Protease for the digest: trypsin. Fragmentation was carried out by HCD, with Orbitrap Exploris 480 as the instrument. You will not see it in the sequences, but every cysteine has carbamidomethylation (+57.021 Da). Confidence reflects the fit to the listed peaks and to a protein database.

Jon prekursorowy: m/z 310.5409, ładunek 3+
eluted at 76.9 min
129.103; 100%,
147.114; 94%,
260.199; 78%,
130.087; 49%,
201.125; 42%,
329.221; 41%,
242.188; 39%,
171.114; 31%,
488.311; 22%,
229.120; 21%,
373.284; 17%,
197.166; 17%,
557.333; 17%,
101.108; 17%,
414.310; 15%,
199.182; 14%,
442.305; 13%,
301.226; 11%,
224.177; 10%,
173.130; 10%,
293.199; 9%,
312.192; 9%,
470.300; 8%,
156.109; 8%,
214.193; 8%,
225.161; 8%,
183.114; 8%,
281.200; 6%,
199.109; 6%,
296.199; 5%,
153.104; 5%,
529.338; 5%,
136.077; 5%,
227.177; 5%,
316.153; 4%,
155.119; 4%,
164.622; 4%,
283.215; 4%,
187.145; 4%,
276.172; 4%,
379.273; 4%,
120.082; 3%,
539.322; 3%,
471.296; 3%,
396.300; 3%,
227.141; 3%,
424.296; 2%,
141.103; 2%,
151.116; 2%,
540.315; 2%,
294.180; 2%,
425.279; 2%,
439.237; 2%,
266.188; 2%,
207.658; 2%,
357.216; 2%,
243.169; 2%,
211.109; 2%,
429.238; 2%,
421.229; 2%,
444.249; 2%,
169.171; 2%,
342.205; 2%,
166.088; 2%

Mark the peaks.
y1 +K 147.114, y2 +L 260.199, y3 +I 373.284, y3 2+ 187.145, y4 +D 488.311, b2 +KI 242.188, b3 +S 329.221, b4 +L 442.305, b5 +D 557.333, y1-H2O 129.103, y1-NH3 130.087, y2-NH3 243.169, y4-H2O 470.300, b2-H2O 224.177, b2-NH3 225.161, b3-NH3 312.192, b3-H2O 2+ 156.109, b4-H2O 424.296, b4-NH3 425.279, b5-H2O 539.322, a1 101.108, a2 214.193, a3 301.226, a4 414.310, a5 529.338, int(IS-CO) 173.130, int(IS-H2O) 183.114, int(IL-CO) 199.182, int(IS) 201.125, int(IL) 227.177, int(LD) 229.120, int(SLD) 316.153, int(LDI) 342.205, int(ISLD) 429.238

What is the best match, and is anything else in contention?
KISLDILK (highly likely); alternatively KLSLDLLK (less likely)

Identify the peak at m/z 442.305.
At m/z 442.305 the ion is b4, which denotes the first 4 residues (KISL), charge 1+.

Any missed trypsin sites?
Missed cleavage count: 1; located after K1.